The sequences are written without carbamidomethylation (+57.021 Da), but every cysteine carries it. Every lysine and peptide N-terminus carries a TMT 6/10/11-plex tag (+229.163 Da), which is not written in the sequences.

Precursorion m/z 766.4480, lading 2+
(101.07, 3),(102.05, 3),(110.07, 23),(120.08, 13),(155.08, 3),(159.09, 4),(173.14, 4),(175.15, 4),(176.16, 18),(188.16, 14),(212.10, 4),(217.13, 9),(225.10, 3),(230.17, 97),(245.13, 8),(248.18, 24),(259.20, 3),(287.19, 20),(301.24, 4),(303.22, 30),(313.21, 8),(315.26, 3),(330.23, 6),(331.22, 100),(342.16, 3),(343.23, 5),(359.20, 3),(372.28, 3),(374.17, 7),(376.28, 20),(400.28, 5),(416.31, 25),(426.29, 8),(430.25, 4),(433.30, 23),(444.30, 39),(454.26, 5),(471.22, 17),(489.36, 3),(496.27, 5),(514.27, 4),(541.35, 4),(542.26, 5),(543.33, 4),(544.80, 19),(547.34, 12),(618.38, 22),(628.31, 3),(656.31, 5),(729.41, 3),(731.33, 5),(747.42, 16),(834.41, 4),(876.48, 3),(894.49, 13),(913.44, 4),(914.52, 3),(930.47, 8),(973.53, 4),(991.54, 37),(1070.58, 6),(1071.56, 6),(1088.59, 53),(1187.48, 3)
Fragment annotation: 376.28 -> y1 +K, 433.30 -> y2 +G, 547.34 -> y3 +N, 618.38 -> y4 +A, 747.42 -> y5 +E, 894.49 -> y6 +F, 991.54 -> y7 +P, 496.27 -> y7++, 1088.59 -> y8 +P, 544.80 -> y8++, 331.22 -> b1 +T, 444.30 -> b2 +L, 541.35 -> b3 +P, 914.52 -> b6 +PFE, 729.41 -> y5-H2O, 876.48 -> y6-H2O, 973.53 -> y7-H2O, 1070.58 -> y8-H2O, 1071.56 -> y8-NH3, 426.29 -> b2-H2O, 303.22 -> a1, 416.31 -> a2, 217.13 -> PF-CO internal, 245.13 -> PF internal, 374.17 -> PFE internal, 471.22 -> PPFE internal, 542.26 -> PPFEA internal, 656.31 -> PPFEAN internal, 230.17 -> cleaved tag
Possible sequences:
- TLPPFEANGK: 0.99
Modified residues: only the fixed ones
Formula: C65[13C]8H116N14[15N]2O19
Calculated monoisotopic mass: 1530.8812 Da
Backbone bonds with an ion: 9 of 9
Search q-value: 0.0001
Species: Homo sapiens
Precursor neutral mass: 1530.881 Da
Residues the ladder does not order: none

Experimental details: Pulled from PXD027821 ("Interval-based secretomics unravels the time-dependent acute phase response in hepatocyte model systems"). Biological source: Homo sapiens. Secretomes dried, processed by SP3, digested with trypsin/LysC, TMT-labelled, pooled, high-pH reversed-phase fractionated into 8 fractions; nanoLC C18 50 cm, DDA on Q Exactive Plus or Orbitrap Fusion Lumos. Recorded for this sample: material: secretome (cell culture supernatant). The enzyme used for digestion was trypsin.